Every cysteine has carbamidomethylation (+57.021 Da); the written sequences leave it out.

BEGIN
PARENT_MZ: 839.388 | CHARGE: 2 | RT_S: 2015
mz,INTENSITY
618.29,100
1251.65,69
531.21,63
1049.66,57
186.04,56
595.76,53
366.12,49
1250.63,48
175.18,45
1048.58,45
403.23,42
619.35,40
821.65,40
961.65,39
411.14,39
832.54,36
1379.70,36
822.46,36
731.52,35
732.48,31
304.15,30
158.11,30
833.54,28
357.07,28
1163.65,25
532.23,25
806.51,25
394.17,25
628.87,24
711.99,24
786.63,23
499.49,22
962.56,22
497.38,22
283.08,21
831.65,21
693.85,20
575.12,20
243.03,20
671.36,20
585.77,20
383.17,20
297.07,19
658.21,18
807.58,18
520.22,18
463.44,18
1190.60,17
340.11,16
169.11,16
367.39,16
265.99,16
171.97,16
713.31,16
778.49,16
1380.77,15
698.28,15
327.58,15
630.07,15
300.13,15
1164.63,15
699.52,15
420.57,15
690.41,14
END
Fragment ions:
m/z 175.18: y1 +R
m/z 304.15: y2 +E
m/z 403.23: y3 +V
m/z 531.21: y5 +GA
m/z 618.29: y6 +S
m/z 731.52: y7 +L
m/z 832.54: y8 +T
m/z 961.65: y9 +E
m/z 1048.58: y10 +S
m/z 1163.65: y11 +D
m/z 1250.63: y12 +S
m/z 186.04: b2 +NA
m/z 300.13: b3 +N
m/z 357.07: b4 +G
m/z 169.11: b2-NH3
m/z 283.08: b3-NH3
m/z 340.11: b4-NH3
m/z 411.14: b5-NH3
m/z 497.38: b6-H2O
m/z 158.11: a2 or y1-NH3
m/z 532.23: y5 iso1
m/z 619.35: y6 iso1
m/z 962.56: y9 iso1
m/z 1164.63: y11 iso1
ID: NANGASDSETLSGAVER 0.99
Mods: none | Elemental formula: C65H108N22O30 | Calculated mass: 1676.7602 Da | Bonds covered: 14 of 16 | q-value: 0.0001 | Protein's organism: Methylorubrum extorquens | Neutral mass: 1676.761 Da | Residues the ladder does not order: N1-A2, G13-A14

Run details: This one is from Methylorubrum extorquens PA1. Experimental condition: strain: PA1; material: bacterial cells. The protease used was trypsin. Spectra were recorded on Orbitrap Fusion using HCD fragmentation. Fragment tolerance: 0.5 m/z.